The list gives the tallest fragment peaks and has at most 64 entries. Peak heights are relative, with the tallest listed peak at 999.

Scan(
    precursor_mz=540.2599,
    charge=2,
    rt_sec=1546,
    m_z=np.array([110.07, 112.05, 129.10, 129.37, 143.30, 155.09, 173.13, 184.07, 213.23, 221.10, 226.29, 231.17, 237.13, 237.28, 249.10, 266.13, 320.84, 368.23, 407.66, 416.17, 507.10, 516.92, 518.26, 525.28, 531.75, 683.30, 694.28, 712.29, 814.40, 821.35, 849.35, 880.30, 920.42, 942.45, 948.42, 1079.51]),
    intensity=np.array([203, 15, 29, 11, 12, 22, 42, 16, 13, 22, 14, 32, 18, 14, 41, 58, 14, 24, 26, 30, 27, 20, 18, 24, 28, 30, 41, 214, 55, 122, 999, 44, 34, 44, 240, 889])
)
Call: HQESTEHVL
Conf.: near certain
Could also be: none
PTMs: none
Chemical formula: C45H70N14O17
Calculated monoisotopic mass: 1078.5043 Da
Precursor error: +0.8 ppm
Source protein: Proton-coupled zinc antiporter SLC30A5 (SLC30A5, Q8TAD4)
Location: 336-344
Observed mass: 1078.505 Da
Order not shown by the fragments: E3-E6
Peak annotations:
  849.35 b7
  1079.51 precursor
  948.42 b8
  712.29 b6
  110.07 imm. H
  821.35 a7
  266.13 b2
  814.40 y7
  942.45 y8
  694.28 b6-H2O
  249.10 b2-NH3
  920.42 a8
  231.17 y2
  416.17 b7-H2O++
  531.75 precursor-NH3++
  368.23 y3
  237.13 int(HV)

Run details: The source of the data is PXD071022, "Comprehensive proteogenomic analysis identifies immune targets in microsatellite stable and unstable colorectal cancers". The sample was prepared from Homo sapiens. Recorded for this sample: material: primary tumor tissue (colon); clinical group: mucinous adenocarcinoma; extract: HLA class I peptides (W6/32 immunoprecipitation). The analysis was done without digesting the sample with a protease. The measurements were made on Orbitrap Ascend.